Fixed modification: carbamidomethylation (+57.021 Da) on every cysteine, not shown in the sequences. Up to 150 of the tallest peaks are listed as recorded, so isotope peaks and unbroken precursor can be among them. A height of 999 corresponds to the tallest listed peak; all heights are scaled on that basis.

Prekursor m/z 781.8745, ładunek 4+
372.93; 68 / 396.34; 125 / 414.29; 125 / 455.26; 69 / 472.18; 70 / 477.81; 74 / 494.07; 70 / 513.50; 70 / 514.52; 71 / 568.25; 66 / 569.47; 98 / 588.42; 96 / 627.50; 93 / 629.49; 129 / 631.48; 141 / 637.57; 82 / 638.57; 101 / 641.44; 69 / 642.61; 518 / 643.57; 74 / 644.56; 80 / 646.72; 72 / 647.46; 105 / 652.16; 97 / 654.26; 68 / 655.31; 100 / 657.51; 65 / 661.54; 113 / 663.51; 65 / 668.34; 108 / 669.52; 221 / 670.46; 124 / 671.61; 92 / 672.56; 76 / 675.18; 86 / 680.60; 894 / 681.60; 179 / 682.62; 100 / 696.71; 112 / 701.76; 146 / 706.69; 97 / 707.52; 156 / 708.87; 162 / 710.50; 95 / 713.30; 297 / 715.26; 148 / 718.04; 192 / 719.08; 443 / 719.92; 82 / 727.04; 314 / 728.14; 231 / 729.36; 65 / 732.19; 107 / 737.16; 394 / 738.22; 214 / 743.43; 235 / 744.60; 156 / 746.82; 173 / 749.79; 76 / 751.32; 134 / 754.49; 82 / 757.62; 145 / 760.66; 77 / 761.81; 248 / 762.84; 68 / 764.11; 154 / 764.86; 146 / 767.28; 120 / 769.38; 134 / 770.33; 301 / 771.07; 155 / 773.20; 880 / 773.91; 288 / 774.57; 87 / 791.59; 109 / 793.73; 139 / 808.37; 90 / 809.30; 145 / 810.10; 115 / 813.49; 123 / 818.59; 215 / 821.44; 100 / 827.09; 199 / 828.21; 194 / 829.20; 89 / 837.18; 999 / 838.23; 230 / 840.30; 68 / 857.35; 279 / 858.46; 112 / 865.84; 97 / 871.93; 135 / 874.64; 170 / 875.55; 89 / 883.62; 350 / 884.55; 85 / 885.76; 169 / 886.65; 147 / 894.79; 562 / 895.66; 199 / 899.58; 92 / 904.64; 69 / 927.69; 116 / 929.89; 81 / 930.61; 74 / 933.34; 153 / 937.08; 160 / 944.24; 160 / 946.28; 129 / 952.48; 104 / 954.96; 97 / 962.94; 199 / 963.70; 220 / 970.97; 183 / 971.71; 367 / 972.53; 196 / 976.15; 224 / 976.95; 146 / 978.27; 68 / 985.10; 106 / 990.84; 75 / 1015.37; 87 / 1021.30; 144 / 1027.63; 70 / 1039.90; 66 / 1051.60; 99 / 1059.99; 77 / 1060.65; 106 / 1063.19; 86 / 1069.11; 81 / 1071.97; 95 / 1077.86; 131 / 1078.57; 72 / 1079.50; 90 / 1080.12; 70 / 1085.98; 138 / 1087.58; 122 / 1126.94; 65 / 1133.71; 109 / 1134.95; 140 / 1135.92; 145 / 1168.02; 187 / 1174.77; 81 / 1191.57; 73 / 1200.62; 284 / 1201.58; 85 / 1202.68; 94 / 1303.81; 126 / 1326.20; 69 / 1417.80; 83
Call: RQESQNIDNDHDSLLPQNNDIYSRPR
Confidence: very strong
Modifications: none
Molecular formula: C128H202N44O48
Calculated monoisotopic mass: 3123.4718 Da
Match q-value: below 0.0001
From protein: FtsK/SpoIIIE (DNA translocase stage III) family protein (NWMN_1634, A0A0H3K908)
Location: 26-51
Taxon: Staphylococcus aureus
Precursor neutral mass: 3123.469 Da
Residues the ladder does not order: R1-E3, S4-Q5, I7-D8, N9-D10, P16-D20, I21-R26
Annotation: b3 414.29, b5 629.49, y16³⁺ 642.61, b11²⁺ 669.52, y11²⁺ 680.60, y18³⁺ 719.08, b12²⁺ 727.04, y12²⁺ 737.16, b6 743.43, b13²⁺ 770.33, y6 791.59, y13²⁺ 793.73, y14²⁺ 837.18, b15²⁺ 883.62, y15²⁺ 894.79, y23³⁺ 904.64, b8 971.71, b8+i 972.53, y18²⁺ 1077.86, y20²⁺ 1191.57, b10 1200.62, b10+i 1201.58

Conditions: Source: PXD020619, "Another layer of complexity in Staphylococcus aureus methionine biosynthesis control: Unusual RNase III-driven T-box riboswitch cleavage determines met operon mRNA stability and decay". The sample material stems from Staphylococcus aureus subsp. aureus str. Newman. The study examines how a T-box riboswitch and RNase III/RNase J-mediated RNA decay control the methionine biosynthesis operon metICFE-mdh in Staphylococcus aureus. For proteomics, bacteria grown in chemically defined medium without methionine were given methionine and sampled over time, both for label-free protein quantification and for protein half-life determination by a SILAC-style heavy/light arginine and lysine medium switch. The sample: strain: Newman; material: cells; medium: chemically defined medium without methionine; treatment: methionine addition after methionine deprivation; dose: 10 mM methionine; time: 240 min after methionine addition; method: Orbitrap Elite, label-free. Protein cleavage by trypsin. For these spectra the fragmentation method was CID. MS2 resolution: low (0.5 m/z tolerance).